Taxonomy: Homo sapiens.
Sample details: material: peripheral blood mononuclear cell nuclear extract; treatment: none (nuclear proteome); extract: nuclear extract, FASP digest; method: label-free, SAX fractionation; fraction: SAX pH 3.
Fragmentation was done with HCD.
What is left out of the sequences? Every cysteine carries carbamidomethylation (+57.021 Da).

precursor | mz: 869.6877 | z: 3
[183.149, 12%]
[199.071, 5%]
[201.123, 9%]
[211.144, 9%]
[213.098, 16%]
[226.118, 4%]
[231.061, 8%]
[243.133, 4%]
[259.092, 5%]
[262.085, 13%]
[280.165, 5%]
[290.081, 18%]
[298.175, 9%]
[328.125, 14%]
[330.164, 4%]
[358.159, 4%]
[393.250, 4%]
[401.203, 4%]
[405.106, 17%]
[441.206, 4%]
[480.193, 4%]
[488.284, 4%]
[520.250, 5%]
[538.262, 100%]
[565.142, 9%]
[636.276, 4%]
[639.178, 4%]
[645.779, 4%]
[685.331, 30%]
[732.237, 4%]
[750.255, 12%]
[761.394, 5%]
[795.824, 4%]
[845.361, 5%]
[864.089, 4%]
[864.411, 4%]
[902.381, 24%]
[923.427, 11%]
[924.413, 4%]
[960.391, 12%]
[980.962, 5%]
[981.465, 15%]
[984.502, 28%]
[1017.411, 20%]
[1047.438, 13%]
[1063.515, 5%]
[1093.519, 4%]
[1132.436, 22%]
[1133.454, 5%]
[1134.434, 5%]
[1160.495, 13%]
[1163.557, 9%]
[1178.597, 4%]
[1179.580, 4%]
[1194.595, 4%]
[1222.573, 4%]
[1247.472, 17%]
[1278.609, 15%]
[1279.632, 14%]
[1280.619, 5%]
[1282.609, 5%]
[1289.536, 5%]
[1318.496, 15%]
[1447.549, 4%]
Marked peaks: y2 +GH 213.098; y3 +D 328.125; y4 +L 441.206; y5 +P 538.262; y6 +F 685.331; y7 +C 845.361; y8 +G 902.381; y9 +N[+0.9840] 1017.411; y10 +D 1132.436; y11 +D 1247.472; y12 +A 1318.496; y13 +E 1447.549; b2 +CE 290.081; b3 +D 405.106; b4 +C 565.142; b6 +GK 750.255; b8 +PL 960.391; b14++ 795.824; y5-H2O 520.250; b6-H2O 732.237; b11-H2O++ 636.276; a2 262.085; internal PL-CO 183.149; internal LS 201.123; internal PL 211.144; internal DD 231.061; internal IE 243.133; internal PLS-H2O 280.165; internal PLS 298.175; internal SIE 330.164; internal SIEA 401.203
Proposed peptide: CEDCGKPLSIEADDN[+0.9840]GCFPLDGH
P(correct): 99%
Modified residues: deamidation on N15 | Formula: C106H159N29O42S3 | Calculated monoisotopic mass: 2606.0360 Da | Bonds covered: 17 of 22 | Source protein: Zyxin (ZYX, Q15942) | Residues: 537-559 | Protein's organism: Homo sapiens | Precursor neutral mass: 2606.041 Da